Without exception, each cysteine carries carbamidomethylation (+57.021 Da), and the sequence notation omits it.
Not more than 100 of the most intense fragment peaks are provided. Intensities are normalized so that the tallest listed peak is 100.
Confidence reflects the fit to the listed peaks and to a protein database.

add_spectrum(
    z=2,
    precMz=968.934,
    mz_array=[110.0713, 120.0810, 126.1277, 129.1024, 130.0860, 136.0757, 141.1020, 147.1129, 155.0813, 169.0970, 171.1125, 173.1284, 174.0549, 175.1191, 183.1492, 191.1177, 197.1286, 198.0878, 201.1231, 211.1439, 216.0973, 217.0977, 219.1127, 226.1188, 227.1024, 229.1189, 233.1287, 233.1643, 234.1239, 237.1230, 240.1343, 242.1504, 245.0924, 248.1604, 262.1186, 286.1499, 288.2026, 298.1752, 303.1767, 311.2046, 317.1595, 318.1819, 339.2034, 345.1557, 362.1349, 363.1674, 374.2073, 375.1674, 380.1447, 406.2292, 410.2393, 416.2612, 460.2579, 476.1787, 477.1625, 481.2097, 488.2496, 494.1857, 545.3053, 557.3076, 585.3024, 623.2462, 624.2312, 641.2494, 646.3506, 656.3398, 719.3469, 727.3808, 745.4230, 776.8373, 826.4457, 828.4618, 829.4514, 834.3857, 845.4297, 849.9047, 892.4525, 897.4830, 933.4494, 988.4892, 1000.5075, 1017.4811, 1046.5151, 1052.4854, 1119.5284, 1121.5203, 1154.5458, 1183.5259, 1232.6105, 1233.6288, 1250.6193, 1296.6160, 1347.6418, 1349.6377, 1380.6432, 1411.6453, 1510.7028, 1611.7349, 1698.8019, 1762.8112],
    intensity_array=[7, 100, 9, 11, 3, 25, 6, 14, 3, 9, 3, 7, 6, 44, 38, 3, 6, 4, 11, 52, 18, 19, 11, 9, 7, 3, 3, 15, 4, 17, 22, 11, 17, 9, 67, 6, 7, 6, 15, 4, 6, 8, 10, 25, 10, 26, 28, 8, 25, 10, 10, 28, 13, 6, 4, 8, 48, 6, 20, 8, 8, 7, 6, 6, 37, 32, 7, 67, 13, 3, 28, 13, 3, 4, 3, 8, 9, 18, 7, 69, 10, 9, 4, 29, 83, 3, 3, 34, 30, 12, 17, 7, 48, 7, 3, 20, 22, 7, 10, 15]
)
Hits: {"FNTYDIMCM[+15.9949]VTELQR": 0.99}
PTMs: oxidation on M9; Molecular formula: C82H129N21O27S3; Explained intensity: 51%; Backbone bonds with an ion: 13 of 14; Order not fixed by the main ion series: F1-N2
Interpreted peaks: 120.0810 -> immonium F | 1119.5284 -> y9-CH4SO | 988.4892 -> y8-CH4SO | 262.1186 -> b2 | 1347.6418 -> y11-CH4SO | 175.1191 -> y1 | 646.3506 -> y5 | 1183.5259 -> y9 | 1232.6105 -> y10-CH4SO | 1052.4854 -> y8 | 416.2612 -> y3 | 363.1674 -> b3 | 345.1557 -> b3-H2O | 380.1447 -> internal TYD | 136.0757 -> immonium Y | 1510.7028 -> y12-CH4SO | 1411.6453 -> y11 | 545.3053 -> y4 | 245.0924 -> b2-NH3 | 303.1767 -> y2 | 745.4230 -> y6 | 828.4618 -> y7-CH4SO | 362.1349 -> internal TYD-H2O | 892.4525 -> y7 | 1296.6160 -> y10 | 623.2462 -> b5-H2O | 624.2312 -> b5-NH3 | 641.2494 -> b5 | 286.1499 -> y2-NH3 | 494.1857 -> internal NTYD | 234.1239 -> a2

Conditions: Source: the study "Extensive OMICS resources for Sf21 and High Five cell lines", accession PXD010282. Species in the dataset: Spodoptera frugiperda and Trichoplusia ni. Sample conditions: strain: Sf21; material: cells; extract: tryptic peptides, high pH reversed-phase prefractionated; method: MaxQuant Andromeda peak list, HCD FTMS. The protease used was trypsin. The peak lists were processed by MaxQuant, which moves fragments of known charge to their 1+ m/z.